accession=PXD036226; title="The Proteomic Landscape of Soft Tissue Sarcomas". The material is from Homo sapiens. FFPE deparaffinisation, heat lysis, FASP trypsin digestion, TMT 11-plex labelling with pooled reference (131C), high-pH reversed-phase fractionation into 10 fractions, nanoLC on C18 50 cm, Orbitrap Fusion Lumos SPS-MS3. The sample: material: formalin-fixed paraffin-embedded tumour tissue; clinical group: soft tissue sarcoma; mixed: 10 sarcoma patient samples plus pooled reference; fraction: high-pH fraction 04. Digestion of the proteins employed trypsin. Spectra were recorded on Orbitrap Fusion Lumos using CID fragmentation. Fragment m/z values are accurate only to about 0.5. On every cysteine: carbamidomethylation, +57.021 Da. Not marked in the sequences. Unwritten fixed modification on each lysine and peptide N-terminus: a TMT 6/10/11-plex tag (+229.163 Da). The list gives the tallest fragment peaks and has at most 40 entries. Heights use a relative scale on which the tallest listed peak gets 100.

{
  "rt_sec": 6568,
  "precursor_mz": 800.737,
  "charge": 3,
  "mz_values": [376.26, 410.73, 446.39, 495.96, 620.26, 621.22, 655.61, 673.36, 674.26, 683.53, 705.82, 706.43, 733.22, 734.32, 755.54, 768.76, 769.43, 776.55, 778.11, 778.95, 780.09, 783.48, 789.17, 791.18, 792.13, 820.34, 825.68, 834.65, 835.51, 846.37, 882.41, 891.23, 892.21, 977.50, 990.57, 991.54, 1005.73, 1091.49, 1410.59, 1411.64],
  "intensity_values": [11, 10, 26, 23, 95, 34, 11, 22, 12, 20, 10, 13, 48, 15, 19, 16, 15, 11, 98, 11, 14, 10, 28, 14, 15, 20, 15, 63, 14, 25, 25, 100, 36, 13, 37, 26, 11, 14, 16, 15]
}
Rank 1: GDSALFAVN[Deamidated]GFNMLIN[Deamidated]GGSER
ID confidence: 0.85
Other candidates: -
Calculated mass: 2399.1630 Da
Bonds covered: 10 of 20
Protein's organism: Homo sapiens
Precursor neutral mass: 2399.189 Da
Residues whose order the peaks leave open: G1-L5, N9-F11, N16-G18, S19-R21
Peaks accounted for: 620.26 is y6; 733.22 is y7; 846.37 is y8; 977.50 is y9; 1091.49 is y10; 1410.59 is y13; 705.82 is y13^2+; 755.54 is y14^2+; 791.18 is y15^2+; 673.36 is b5; 820.34 is b6; 410.73 is b6^2+; 446.39 is b7^2+; 990.57 is b8; 495.96 is b8^2+; 655.61 is b11^2+; 778.11 is b13^2+; 834.65 is b14^2+; 1005.73 is b18^2+; 768.76 is b13-H2O^2+; 891.23 is b15^2+ or b7; 621.22 is y6 isotope; 674.26 is b5 isotope; 734.32 is y7 isotope; 991.54 is b8 isotope; 1411.64 is y13 isotope